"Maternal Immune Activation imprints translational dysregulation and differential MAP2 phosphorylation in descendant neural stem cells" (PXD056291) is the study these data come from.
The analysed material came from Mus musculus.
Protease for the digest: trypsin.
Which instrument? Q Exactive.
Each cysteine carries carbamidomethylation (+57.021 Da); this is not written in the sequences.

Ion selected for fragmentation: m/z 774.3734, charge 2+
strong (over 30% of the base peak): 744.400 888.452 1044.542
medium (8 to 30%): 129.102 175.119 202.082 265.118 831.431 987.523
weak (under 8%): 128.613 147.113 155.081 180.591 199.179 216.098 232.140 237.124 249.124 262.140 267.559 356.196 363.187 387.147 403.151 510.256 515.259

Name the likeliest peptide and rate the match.
- NSSNTGVGSPSNTIGR (prob. 0.99)

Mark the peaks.
175.12 y1, 202.08 b2, 216.10 int NT, 232.14 y2, 744.40 y7, 831.43 y8, 888.45 y9, 987.52 y10, 1044.54 y11

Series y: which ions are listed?
y1, y2, y7, y8, y9, y10 and y11.

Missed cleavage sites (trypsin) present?
No, none.

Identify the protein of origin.
CLIP-associating protein 1 (Clasp1, Q80TV8), residues 1080 to 1095.